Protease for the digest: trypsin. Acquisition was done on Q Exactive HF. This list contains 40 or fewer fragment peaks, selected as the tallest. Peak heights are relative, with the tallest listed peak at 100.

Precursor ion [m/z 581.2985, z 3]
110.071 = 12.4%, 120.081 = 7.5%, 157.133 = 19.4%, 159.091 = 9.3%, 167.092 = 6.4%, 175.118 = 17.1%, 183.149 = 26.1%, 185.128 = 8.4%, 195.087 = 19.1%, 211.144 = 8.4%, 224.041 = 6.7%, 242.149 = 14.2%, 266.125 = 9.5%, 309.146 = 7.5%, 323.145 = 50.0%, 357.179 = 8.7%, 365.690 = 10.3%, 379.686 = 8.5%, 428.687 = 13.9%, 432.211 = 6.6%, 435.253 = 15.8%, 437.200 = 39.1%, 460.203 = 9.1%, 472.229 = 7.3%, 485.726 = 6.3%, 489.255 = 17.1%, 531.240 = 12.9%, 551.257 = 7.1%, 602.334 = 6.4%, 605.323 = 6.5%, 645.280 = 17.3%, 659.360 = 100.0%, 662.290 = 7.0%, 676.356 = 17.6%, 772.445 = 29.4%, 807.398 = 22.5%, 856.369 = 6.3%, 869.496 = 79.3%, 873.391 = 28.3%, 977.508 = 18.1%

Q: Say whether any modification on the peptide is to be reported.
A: No reportable modification.

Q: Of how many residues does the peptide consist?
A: Number of residues: 15.

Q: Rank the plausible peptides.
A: GHQHANLDPLGLWQR [0.99]

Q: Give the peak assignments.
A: 110.071 H immonium, 159.091 W immonium, 167.092 a2, 175.118 y1, 183.149 int. PL-CO, 195.087 b2, 211.144 int. PL, 266.125 b5++, 323.145 b3, 379.686 b7++, 428.687 b8-NH3++, 432.211 a4, 435.253 y7++, 437.200 b8++, 460.203 b4, 472.229 y3-NH3, 485.726 b9++, 489.255 y3, 531.240 b5, 602.334 y4, 645.280 b6, 659.360 y5, 772.445 y6, 856.369 b8-NH3, 869.496 y7, 873.391 b8
Probably co-isolated: ALGLMATDTLR [z=2] - 185.128 b2, 242.149 b3, 605.323 y5, 676.356 y6, 807.398 y7, 977.508 y9